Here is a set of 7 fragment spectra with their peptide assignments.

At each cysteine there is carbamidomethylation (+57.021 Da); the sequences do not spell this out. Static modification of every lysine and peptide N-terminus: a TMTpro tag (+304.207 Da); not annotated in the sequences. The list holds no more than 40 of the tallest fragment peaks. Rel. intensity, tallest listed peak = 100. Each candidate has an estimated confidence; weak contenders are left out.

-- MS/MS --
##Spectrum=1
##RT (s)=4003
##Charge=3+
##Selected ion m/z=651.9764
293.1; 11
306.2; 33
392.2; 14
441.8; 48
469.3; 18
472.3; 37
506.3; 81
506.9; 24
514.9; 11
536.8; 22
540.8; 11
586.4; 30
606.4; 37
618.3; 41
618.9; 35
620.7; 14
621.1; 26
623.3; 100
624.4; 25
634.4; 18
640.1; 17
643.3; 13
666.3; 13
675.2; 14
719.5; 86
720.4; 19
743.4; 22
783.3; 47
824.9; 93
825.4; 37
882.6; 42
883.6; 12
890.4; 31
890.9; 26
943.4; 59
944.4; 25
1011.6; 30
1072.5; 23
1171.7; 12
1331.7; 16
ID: TTVLYECCPGYMR
Conf.: secure
Labelled peaks: y2 (306.2), y3 (469.3), y5 (623.3), y6 (783.3), y6++ (392.2), y7 (943.4), y7++ (472.3), y8 (1072.5), y8++ (536.8), y9++ (618.3), y10++ (675.2), b3 (606.4), b4 (719.5), b5 (882.6), b5++ (441.8), b6 (1011.6), b6++ (506.3), b7 (1171.7), b7++ (586.4), b8 (1331.7), b10++ (743.4), b11++ (824.9), b12++ (890.4), y5 13C (624.4), b4 13C (720.4), b5 13C (883.6), y7 13C (944.4)

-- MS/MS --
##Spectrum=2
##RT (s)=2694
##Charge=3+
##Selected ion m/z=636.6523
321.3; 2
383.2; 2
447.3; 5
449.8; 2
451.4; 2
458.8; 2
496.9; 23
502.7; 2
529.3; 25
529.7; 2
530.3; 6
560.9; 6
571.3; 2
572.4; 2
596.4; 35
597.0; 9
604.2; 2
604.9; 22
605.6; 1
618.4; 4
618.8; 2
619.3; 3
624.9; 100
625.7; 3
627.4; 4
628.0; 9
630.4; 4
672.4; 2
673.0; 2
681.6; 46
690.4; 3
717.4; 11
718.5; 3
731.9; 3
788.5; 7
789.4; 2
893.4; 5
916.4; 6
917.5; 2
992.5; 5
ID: TTEEQVQASTPCPR
Conf.: secure
Labelled peaks: y4 (529.3), y5 (630.4), y6 (717.4), y7 (788.5), y8 (916.4), y8++ (458.8), b5 (893.4), b6 (992.5), b6++ (496.9), b7++ (560.9), b8++ (596.4), b10++ (690.4), y11-H2O++ (628.0), b3-H2O (618.4), b10-H2O++ (681.6), y6 13C (718.5), y7 13C (789.4), y8 13C (917.5)

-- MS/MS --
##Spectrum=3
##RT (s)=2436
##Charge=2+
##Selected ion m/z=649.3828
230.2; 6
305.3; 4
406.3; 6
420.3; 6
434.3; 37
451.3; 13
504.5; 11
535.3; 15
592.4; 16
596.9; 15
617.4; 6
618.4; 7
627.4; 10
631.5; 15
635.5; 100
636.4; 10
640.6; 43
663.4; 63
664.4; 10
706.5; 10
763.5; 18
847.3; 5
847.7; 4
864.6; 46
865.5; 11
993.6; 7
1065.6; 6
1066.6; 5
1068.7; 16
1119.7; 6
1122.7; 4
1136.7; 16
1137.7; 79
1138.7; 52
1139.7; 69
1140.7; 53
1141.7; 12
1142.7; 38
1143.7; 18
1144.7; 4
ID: ETGAPSK
Conf.: secure
Labelled peaks: y1 (451.3), y3 (635.5), y4 (706.5), y5 (763.5), y6 (864.6), b1 (434.3), b2 (535.3), b3 (592.4), b4 (663.4), y3-H2O (617.4), y3-NH3 (618.4), a1 (406.3), parent-H2O++ (640.6), y3 13C (636.4), b4 13C (664.4), y6 13C (865.5)

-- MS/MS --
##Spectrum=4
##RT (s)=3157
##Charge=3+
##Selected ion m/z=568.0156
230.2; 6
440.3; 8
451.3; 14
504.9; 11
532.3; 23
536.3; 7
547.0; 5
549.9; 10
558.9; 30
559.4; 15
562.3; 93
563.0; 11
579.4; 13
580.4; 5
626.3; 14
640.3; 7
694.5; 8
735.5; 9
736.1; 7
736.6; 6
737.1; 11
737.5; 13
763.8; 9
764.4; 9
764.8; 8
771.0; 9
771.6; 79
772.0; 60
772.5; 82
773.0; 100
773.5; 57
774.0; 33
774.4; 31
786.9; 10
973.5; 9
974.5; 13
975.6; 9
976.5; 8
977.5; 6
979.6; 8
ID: KAAEDQK
Conf.: probable
Labelled peaks: y1 (451.3), y2 (579.4), y3 (694.5), b1 (737.5), b3++ (440.3), b4++ (504.9), b6++ (626.3), y2 13C (580.4)

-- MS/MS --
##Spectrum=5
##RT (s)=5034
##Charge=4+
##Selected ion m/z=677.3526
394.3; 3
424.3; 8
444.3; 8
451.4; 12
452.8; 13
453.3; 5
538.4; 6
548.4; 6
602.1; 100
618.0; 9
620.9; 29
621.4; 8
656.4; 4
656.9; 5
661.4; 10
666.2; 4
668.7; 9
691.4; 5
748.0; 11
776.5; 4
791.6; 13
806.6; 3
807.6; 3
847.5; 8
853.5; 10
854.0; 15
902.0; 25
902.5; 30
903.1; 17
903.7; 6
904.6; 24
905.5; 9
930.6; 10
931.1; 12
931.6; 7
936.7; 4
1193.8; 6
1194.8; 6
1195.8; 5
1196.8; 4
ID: GQGNWGPPGGEMTFSIPTHK
Conf.: probable
Labelled peaks: y1 (451.4), y8++ (618.0), y10++ (748.0), y11++ (776.5), y13++ (853.5), y14++ (902.0), y14+++ (602.1), y15++ (930.6), y15+++ (620.9), b4 (661.4), b5 (847.5), b6++ (452.8), b6 or b15++ (904.6)

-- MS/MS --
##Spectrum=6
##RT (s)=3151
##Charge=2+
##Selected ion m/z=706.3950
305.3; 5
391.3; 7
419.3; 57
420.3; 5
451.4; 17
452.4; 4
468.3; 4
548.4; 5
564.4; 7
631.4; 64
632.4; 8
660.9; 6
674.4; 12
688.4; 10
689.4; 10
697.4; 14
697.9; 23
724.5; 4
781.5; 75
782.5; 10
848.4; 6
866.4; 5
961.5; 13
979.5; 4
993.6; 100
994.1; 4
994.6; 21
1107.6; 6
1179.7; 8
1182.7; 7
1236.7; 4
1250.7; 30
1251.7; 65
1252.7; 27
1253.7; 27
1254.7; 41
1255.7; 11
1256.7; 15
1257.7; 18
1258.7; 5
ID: NPDGCLK
Conf.: secure
Labelled peaks: y1 (451.4), y2 (564.4), y3 (724.5), y4 (781.5), y6 (993.6), b1 (419.3), b3 (631.4), b4 (688.4), b5 (848.4), b6 (961.5), a1 (391.3), parent-H2O++ (697.4), b1 13C (420.3), y1 13C (452.4), b3 13C (632.4), y4 13C (782.5)

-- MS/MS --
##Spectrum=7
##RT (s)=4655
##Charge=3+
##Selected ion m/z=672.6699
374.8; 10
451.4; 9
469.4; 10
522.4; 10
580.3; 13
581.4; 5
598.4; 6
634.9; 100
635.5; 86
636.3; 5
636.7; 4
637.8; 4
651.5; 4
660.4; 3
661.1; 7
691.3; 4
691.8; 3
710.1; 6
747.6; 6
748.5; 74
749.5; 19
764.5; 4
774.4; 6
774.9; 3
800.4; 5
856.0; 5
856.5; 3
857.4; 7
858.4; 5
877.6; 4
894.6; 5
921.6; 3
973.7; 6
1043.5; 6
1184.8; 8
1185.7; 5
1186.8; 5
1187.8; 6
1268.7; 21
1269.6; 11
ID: TTQIPQWCVEYMR
Conf.: secure
Labelled peaks: y3 (469.4), y4 (598.4), y6 (857.4), y7 (1043.5), y7++ (522.4), y9 (1268.7), y9++ (634.9), y10++ (691.3), b3 (635.5), b4 (748.5), b4++ (374.8), b6 (973.7), b8++ (660.4), b9++ (710.1), b10++ (774.4), b11++ (856.0), b12++ (921.6), y3-H2O (451.4), b8-H2O++ (651.5), y4-H2O or b7++ (580.3), b3 13C (636.3), b4 13C (749.5), y6 13C (858.4), y9 13C (1269.6)

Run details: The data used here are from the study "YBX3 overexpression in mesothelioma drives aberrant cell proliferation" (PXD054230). This one is from Homo sapiens. The study examines changes in RNA-binding proteins in malignant pleural mesothelioma using orthogonal organic phase separation (OOPS). Interfaces (RNA-bound proteins) and inputs (total proteome) of three patient-derived mesothelioma cell lines and healthy primary control cells grown under standard conditions were TMT-multiplexed and analysed, with each deposited result covering all cell lines. OOPS (AGPC phase partition) interfaces and inputs solubilised in RapiGest, reduced, alkylated, trypsin digested, TMTpro labelled, high-pH reverse-phase fractionated; nano-LC C18 on Orbitrap Eclipse, DDA with TMT MS2/MS3. Sample conditions: material: cultured cells; extract: OOPS interface (RNA-bound proteins); mixed conditions: mesothelioma patient-derived cell lines 7T, 8T, 13T and healthy primary control cells. Protease: trypsin. Fragmented using CID. The fragment scans are low resolution (about ±0.5 m/z).